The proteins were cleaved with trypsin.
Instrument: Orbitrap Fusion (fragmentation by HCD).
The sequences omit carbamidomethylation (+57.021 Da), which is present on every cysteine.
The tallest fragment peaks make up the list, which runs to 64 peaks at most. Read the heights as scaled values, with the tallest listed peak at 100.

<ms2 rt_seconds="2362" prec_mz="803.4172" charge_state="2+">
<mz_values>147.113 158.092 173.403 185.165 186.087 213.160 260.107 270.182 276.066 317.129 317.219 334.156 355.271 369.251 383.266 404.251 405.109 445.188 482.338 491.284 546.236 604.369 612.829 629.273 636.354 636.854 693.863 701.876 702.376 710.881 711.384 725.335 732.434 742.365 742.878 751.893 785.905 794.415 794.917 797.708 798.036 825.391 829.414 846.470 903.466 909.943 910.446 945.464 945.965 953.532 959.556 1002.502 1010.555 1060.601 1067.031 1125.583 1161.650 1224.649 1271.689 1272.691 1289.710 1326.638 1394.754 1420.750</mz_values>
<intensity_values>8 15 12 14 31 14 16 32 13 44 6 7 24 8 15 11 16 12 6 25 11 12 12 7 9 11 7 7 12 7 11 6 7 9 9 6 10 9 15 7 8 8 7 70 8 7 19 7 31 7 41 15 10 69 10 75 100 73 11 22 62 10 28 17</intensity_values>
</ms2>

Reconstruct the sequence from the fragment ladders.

The precursor at m/z 803.4172, charge 2+, has a neutral mass of 1604.820 Da.

We read the y series from the C-terminus, starting from water plus a proton (19.018):
y1 147.113: +128.095 = K
y3 317.219: +170.106 = a gap, perhaps A + V, or G + L/I
y4 404.251: +87.032 = S
y5 491.284: +87.033 = S
y6 604.369: +113.085 = L/I
y7 732.434: +128.065 = Q
y8 846.470: +114.036 = N
y9 959.556: +113.086 = L/I
y10 1060.601: +101.045 = T
y11 1161.650: +101.049 = T
y12 1289.710: +128.060 = Q
y13 1420.750: +131.040 = M
End of the y ladder to MH+: 185.08 = a gap, perhaps A + N, or G + Q

b ions in order from the N-terminus, measured from a proton (1.007):
b2 186.087: +185.080 = a gap, perhaps A + N, or G + Q
b3 317.129: +131.042 = M
b4 445.188: +128.059 = Q
b5 546.236: +101.048 = T

Reading, N- to C-terminus: [185.080 Da]MQTTLNQLSS[170.106 Da]K (unresolved stretches are given as masses). L stands for leucine or isoleucine, which have the same mass.

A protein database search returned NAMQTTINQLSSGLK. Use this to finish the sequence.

185.080 = NA (calculated 185.080)
170.106 = GL (calculated 170.106)
The whole peptide comes to 1604.819 Da, against 1604.820 measured.

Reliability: confident, 99%
Labelled peaks: 147.113 (y1), 158.092 (a2), 186.087 (b2), 260.107 (int(MQ)), 317.129 (b3), 317.219 (y3), 404.251 (y4), 445.188 (b4), 491.284 (y5), 546.236 (b5), 604.369 (y6), 629.273 (b6-H2O), 636.354 (y12-H2O²⁺), 636.854 (y12-H2O²⁺+i), 701.876 (y13-H2O²⁺), 702.376 (y13-H2O²⁺+i), 710.881 (y13²⁺), 711.384 (y13²⁺+i), 732.434 (y7), 742.365 (b7-H2O), 794.415 (parent-H2O²⁺), 794.917 (parent-H2O²⁺+i), 846.470 (y8), 959.556 (y9), 1060.601 (y10), 1161.650 (y11), 1271.689 (y12-H2O), 1272.691 (y12-NH3), 1289.710 (y12), 1420.750 (y13)